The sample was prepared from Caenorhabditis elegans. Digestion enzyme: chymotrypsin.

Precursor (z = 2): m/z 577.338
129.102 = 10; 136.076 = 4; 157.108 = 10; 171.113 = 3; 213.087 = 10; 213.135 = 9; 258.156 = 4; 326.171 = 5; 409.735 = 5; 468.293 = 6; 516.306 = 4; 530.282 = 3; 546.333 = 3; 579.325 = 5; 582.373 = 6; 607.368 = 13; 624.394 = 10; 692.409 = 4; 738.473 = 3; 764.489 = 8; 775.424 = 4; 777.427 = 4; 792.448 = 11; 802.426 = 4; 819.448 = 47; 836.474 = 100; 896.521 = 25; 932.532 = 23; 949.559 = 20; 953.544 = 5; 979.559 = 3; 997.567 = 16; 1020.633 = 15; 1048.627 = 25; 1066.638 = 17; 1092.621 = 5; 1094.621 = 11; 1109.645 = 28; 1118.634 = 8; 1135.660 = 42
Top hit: RTPIRPDLVS 99%
Modified residues: none
Calculated mass: 1152.6615 Da
Share of listed intensity explained: 64%
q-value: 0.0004
Neutral mass: 1152.661 Da
Specificity: one end was not made by the enzyme
Order taken from the database: P3-I4, P6-D7
Ions assigned:
PD internal: 213.09
b(2): 258.16
PDL internal: 326.17
b(7)-H2O(2+): 409.74
b(4): 468.29
b(9)-NH3(2+): 516.31
y(5): 530.28
PIRPD internal: 579.33
b(5)-NH3: 607.37
b(5): 624.39
PIRPDL internal: 692.41
b(7)-NH3: 819.45
b(7): 836.47
y(8): 896.52
b(8)-NH3: 932.53
b(8): 949.56
y(9)-H2O: 979.56
y(9): 997.57
a(9): 1020.63
b(9): 1048.63